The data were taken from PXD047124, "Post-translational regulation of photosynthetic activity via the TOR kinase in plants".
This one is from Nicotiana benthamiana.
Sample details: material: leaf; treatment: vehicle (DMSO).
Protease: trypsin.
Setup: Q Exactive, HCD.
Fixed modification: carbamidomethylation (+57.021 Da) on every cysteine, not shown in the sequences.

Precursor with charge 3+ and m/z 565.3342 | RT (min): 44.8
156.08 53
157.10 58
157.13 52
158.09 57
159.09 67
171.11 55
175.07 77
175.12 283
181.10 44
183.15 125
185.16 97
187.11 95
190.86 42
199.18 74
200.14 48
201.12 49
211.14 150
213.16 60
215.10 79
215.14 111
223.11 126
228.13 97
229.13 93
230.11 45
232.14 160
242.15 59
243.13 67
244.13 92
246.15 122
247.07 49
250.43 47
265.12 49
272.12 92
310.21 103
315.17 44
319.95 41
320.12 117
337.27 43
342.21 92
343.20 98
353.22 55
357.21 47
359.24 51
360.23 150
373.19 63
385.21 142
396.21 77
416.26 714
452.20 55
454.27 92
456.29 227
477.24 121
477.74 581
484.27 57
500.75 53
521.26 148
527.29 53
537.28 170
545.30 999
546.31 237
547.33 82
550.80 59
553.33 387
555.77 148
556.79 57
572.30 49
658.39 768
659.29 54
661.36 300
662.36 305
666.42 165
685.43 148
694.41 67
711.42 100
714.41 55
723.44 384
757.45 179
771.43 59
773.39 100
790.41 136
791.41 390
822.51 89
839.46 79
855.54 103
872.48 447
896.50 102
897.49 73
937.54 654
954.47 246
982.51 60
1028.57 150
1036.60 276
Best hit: KDPIVLGVDVLEGIAR, 99%
Mods: none
Molecular formula: C76H132N20O23
Calculated mass: 1692.9774 Da
Precursor mass error: +2.0 ppm
Share of listed intensity explained: 55%
Backbone bonds with an ion: 13 of 15
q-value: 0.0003
Neutral mass: 1692.981 Da
Order not shown by the fragments: K1-D2, P3-I4
Peaks accounted for: y5 (545.30), y6 (658.39), y4 (416.26), b9 (937.54), y8 (872.48), b5 (553.33), b7 (723.44), y1 (175.12), b10 (1036.60), y7 (757.45), b6 (666.42), int. PI (211.14), y10 (1028.57), int. LGVD (385.21), int. PI-CO (183.15), y2 (246.15), int. LE-CO (215.14), int. PIV (310.21), int. IV-CO (185.16), int. VD-CO (187.11), y2-NH3 (229.13), y3-NH3 (342.21), int. GVD (272.12), b4 (454.27), b2 (244.13), b8 (822.51), int. VD (215.10), int. LE (243.13), int. IV (213.16), int. GIA (242.15), int. GV (157.10), y1-NH3 (158.09), int. LG (171.11), b7-H2O²⁺ (353.22), y5-H2O (527.29), y3 (359.24)